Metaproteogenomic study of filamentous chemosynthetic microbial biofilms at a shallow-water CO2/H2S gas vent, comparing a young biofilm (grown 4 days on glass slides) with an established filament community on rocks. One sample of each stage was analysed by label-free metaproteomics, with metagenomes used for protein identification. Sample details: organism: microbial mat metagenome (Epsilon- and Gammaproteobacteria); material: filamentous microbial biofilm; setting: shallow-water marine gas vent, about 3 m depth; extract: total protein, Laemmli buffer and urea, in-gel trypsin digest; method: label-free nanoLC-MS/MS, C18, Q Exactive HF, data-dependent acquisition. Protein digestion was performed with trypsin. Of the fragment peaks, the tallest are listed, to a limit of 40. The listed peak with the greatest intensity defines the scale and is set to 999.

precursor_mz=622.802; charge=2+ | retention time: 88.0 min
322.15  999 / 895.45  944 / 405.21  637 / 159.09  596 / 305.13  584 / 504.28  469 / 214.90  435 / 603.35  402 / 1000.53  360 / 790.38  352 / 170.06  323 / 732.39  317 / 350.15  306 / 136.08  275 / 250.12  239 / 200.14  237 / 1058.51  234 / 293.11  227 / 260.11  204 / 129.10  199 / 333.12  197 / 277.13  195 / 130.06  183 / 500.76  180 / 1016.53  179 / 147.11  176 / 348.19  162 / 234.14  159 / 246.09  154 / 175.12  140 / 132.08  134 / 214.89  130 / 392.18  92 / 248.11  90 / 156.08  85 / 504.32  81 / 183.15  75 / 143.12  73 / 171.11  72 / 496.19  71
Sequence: WYYEVVGNSK, near certain, 99%
Elemental formula: C59H81N13O17; Calculated monoisotopic mass: 1243.5873 Da; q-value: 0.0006
Labelled peaks:
322.15  999 <a2> / 895.45  944 <y8> / 405.21  637 <y4> / 159.09  596 <immonium W> / 305.13  584 <unknown> / 504.28  469 <y5> / 214.90  435 <unknown> / 603.35  402 <y6> / 1000.53  360 <unknown> / 790.38  352 <unknown> / 170.06  323 <unknown> / 732.39  317 <y7> / 350.15  306 <b2> / 136.08  275 <immonium Y> / 250.12  239 <unknown> / 200.14  237 <unknown> / 1058.51  234 <y9> / 293.11  227 <internal YE> / 260.11  204 <unknown> / 129.10  199 <y1-H2O> / 333.12  197 <unknown> / 277.13  195 <unknown> / 130.06  183 <unknown> / 500.76  180 <unknown> / 1016.53  179 <unknown> / 147.11  176 <y1> / 348.19  162 <y3> / 234.14  159 <y2> / 246.09  154 <unknown> / 175.12  140 <unknown> / 132.08  134 <unknown> / 214.89  130 <unknown> / 392.18  92 <internal YEV> / 248.11  90 <unknown> / 156.08  85 <unknown> / 504.32  81 <unknown> / 183.15  75 <unknown> / 143.12  73 <unknown> / 171.11  72 <unknown> / 496.19  71 <unknown>